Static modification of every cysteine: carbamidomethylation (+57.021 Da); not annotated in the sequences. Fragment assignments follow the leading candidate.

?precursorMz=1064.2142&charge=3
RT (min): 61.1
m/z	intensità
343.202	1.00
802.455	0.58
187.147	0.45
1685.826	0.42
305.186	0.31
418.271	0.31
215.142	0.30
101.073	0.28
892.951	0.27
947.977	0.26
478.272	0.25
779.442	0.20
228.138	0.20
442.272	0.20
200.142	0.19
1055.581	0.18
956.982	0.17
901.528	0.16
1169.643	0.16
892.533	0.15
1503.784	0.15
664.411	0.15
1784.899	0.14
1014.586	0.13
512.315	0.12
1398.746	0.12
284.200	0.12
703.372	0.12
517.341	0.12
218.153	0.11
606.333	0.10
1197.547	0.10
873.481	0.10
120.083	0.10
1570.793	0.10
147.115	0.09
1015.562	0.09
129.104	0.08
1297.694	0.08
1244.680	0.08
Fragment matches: y1 +K 147.115 | y4 +PSF 478.272 | y6 +GA 606.333 | y8 +PV 802.455 | y9 +V 901.528 | b12 1197.547 | y1-H2O 129.104 | immonium Q 101.073 | immonium F 120.083
Candidates, best first: {"MNIINGGSHSDAPIAFQEFM[Oxidation]IVPVGAPSFK": 0.60}
Precursor neutral mass: 3189.621 Da

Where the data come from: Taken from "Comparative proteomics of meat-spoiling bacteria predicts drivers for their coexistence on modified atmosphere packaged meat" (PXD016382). The sample: material: bacterial cells; medium: meat simulation medium; time: exponential growth phase. Peptides were produced with trypsin as the protease. The spectra come from Q Exactive HF-X, and fragmentation was by HCD.